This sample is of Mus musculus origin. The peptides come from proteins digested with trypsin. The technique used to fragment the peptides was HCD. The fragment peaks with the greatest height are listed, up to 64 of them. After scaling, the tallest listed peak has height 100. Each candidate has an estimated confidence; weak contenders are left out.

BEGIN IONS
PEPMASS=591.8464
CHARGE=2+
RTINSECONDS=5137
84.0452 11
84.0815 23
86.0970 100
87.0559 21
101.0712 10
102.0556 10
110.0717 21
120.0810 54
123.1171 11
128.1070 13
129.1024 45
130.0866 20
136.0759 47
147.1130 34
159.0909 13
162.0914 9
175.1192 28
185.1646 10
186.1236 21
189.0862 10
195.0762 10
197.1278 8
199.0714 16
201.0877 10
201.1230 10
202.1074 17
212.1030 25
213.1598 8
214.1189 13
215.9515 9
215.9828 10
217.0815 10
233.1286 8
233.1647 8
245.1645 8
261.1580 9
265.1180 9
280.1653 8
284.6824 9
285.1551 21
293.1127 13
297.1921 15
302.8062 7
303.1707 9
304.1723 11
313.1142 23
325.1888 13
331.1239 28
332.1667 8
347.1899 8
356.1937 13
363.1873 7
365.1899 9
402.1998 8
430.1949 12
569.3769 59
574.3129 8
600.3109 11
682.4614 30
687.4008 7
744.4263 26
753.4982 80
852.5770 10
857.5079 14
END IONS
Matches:
* DTNVALPLALR	very strong, 99%
Modifications: none
Elemental formula: C52H91N15O16
Measured neutral mass: 1181.678 Da
Order not shown by the fragments: D1-T2, P7-L10
Interpreted peaks: 175.1192 y1, 569.3769 y5, 682.4614 y6, 753.4982 y7, 217.0815 b2, 331.1239 b3, 430.1949 b4, 199.0714 b2-H2O, 313.1142 b3-H2O, 189.0862 a2, 402.1998 a4, 285.1551 internal NVA, 86.0970 immonium L/I, 87.0559 immonium N